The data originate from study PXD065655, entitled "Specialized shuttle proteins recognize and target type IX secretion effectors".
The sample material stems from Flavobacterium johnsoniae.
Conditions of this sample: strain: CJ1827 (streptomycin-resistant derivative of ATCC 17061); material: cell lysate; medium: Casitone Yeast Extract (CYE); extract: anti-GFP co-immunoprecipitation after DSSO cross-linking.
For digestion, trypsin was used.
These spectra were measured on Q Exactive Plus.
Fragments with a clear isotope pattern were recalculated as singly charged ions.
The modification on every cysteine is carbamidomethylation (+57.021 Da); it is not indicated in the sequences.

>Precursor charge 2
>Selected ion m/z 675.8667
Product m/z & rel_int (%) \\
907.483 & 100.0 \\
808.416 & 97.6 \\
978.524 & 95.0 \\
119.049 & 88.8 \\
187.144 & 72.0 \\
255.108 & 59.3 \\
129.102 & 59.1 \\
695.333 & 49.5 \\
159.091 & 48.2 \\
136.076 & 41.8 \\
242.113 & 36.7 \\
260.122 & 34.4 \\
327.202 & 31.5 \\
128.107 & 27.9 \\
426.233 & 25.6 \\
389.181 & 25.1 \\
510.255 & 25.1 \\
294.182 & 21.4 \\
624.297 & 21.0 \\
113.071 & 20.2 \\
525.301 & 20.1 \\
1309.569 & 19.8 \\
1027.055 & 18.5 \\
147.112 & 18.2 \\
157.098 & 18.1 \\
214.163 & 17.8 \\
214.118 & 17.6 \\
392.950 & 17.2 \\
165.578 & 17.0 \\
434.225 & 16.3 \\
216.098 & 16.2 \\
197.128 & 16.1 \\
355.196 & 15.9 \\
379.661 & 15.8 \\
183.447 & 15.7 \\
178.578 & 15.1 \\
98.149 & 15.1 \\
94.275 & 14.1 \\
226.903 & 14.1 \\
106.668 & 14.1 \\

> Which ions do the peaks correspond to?
129.102 y1-H2O, 147.112 y1, 216.098 internal-NT, 242.113 b3-H2O, 260.122 b3, 294.182 y2, 355.196 b4-H2O, 426.233 b5-H2O, 510.255 y4, 525.301 b6-H2O, 624.297 y5, 695.333 y6, 808.416 y7, 907.483 y8, 978.524 y9

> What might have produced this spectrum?
#1 TGTLAVLANTDFK | high, 99%

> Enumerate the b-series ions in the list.
b3.

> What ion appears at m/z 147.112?
m/z 147.112 = y1; the last residue (K), charge 1+.